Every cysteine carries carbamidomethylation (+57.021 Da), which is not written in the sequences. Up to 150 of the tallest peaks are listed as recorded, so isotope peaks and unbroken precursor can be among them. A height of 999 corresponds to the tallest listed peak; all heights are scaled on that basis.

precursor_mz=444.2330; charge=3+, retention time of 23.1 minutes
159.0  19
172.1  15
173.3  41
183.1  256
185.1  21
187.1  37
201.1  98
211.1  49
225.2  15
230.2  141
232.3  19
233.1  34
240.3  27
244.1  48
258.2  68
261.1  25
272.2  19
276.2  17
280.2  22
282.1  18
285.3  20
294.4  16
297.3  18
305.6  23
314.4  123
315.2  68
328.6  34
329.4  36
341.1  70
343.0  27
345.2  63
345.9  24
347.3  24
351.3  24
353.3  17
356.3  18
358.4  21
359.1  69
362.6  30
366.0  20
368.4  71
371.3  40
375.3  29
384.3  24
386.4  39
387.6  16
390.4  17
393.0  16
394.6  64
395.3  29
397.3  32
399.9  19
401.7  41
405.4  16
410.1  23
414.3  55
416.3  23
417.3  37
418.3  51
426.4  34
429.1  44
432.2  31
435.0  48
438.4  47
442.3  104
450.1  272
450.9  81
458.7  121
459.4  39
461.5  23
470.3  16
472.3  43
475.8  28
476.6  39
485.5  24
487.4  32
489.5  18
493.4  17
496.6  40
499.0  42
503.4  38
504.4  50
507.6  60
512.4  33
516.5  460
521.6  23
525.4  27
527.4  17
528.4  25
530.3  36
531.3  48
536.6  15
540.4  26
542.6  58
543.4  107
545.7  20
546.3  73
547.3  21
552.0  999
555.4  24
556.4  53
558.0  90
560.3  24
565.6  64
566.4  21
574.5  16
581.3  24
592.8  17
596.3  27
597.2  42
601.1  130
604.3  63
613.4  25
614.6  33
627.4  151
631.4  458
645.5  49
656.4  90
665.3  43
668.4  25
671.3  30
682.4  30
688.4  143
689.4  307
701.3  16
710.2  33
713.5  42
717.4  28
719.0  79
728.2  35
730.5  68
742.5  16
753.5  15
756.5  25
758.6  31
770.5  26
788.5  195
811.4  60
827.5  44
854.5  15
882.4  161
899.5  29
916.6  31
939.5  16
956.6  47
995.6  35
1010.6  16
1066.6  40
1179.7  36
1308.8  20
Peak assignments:
* 375.3 = y3 +VEK
* 504.4 = y4 +E
* 689.4 = y6 +GK
* 788.5 = y7 +V
* 916.6 = y8 +Q
* 458.7 = y8^2+
* 516.5 = y9^2+ +D
* 552.0 = y10^2+ +A
* 601.1 = y11^2+ +V
* 543.4 = b5
* 827.5 = b8 +VGK
* 956.6 = b9 +E
* 201.1 = a2
* 450.1 = y8-18^2+ or y8-17^2+
Ranked matches: {"EVADQVGKEVEK": "99%"}
Monoisotopic mass: 1329.6776 Da; Error: -0.3 ppm; Explained intensity: 33%; Bond coverage: 8 of 11; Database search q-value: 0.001; Observed mass: 1329.677 Da; Order taken from the database: G7-K8, V10-K12

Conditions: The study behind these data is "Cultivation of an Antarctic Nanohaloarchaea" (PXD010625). The sample: run type: fraction series; organism: Candidatus Nanohaloarchaeum antarcticus with Halorubrum lacusprofundi (enrichment co-culture); material: cells (whole cell protein extract); extract: SDS-PAGE gel slice, in-gel trypsin digest; fraction: gel slice below 52 kDa. Digestion protease: trypsin. MS instrument: Orbitrap Fusion Lumos. Fragment m/z values are accurate only to about 0.5.